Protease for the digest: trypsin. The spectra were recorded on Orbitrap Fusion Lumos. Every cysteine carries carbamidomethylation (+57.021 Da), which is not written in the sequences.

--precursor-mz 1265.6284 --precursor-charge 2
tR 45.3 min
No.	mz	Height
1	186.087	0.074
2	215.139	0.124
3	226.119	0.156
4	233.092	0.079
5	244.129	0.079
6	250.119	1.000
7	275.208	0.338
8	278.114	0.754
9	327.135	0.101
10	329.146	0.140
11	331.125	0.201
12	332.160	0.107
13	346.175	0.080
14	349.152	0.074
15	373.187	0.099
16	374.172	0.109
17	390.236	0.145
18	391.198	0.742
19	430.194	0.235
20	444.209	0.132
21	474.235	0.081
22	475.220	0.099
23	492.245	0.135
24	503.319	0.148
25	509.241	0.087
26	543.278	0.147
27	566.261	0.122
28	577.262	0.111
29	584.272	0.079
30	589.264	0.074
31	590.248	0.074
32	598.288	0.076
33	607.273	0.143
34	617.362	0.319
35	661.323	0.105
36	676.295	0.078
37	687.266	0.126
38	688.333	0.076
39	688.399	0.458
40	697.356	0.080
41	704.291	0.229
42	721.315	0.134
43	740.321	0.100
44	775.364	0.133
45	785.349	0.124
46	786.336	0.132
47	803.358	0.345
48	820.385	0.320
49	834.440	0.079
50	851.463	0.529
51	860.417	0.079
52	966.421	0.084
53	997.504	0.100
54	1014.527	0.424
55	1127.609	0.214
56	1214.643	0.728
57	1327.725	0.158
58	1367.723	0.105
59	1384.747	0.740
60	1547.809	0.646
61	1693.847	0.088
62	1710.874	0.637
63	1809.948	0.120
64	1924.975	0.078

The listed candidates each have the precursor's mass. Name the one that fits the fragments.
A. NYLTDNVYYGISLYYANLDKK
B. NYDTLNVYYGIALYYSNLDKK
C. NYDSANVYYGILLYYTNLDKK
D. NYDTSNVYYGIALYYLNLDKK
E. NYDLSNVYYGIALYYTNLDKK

(A)
A count of matched b and y ions gives 20 for A, 14 for B, 5 for C, 5 for D and 5 for E.

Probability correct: 99%
Fragment ions:
m/z 275.208: y2
m/z 390.236: y3
m/z 503.319: y4
m/z 617.362: y5
m/z 688.399: y6
m/z 851.463: y7
m/z 1014.527: y8
m/z 1127.609: y9
m/z 1214.643: y10
m/z 1327.725: y11
m/z 1384.747: y12
m/z 1547.809: y13
m/z 1710.874: y14
m/z 1809.948: y15
m/z 278.114: b2
m/z 391.198: b3
m/z 492.245: b4
m/z 607.273: b5
m/z 721.315: b6
m/z 820.385: b7
m/z 834.440: y7-17
m/z 997.504: y8-17
m/z 1367.723: y12-17
m/z 1693.847: y14-17
m/z 373.187: b3-18
m/z 374.172: b3-17
m/z 474.235: b4-18
m/z 475.220: b4-17
m/z 589.264: b5-18
m/z 590.248: b5-17
m/z 704.291: b6-17
m/z 803.358: b7-17
m/z 966.421: b8-17
m/z 250.119: a2
m/z 186.087: internal-AN
m/z 215.139: internal-LT
m/z 244.129: internal-DK
m/z 327.135: internal-YY
m/z 329.146: internal-DNV
m/z 331.125: internal-TDN
m/z 349.152: internal-YAN
m/z 430.194: internal-TDNV
m/z 444.209: internal-LTDN